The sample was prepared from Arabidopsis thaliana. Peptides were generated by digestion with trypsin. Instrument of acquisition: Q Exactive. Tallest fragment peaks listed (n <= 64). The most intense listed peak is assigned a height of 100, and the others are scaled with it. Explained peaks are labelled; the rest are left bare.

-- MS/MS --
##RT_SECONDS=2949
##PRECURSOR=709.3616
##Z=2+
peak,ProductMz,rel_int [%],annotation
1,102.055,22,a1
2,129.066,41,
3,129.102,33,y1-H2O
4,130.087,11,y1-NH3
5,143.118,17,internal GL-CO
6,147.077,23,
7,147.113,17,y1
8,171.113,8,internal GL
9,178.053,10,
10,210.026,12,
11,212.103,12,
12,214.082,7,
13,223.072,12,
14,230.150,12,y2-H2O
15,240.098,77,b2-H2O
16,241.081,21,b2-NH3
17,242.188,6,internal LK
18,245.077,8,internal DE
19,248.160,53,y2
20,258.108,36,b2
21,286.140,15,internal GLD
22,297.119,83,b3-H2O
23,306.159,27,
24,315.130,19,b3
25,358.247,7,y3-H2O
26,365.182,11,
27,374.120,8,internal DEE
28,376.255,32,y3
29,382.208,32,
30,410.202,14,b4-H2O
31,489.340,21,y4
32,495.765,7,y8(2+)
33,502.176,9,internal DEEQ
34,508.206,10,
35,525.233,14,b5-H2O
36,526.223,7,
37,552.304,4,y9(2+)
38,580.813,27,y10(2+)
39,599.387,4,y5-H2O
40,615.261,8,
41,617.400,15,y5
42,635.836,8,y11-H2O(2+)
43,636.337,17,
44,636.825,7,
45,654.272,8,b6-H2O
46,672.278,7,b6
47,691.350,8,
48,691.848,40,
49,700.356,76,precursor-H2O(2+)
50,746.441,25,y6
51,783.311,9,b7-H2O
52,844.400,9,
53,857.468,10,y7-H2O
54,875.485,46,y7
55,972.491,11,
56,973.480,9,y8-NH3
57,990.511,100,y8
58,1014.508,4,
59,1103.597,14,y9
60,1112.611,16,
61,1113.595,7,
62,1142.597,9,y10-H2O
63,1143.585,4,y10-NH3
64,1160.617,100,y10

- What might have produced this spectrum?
  1. EQGLDEEQLKTK, probability 99%

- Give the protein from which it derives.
  NAD(P)H-quinone oxidoreductase subunit U, chloroplastic (ndhU, Q84VQ4), residues 124 to 135; number of other genes with the same peptide: 2.

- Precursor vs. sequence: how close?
  The theoretical value, m/z 709.3621, yields a relative error of -0.7 ppm.

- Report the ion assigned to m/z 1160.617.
  The ion y10 accounts for m/z 1160.617: the last 10 residues (GLDEEQLKTK), charge 1+.

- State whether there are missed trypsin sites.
  1 altogether: after K10.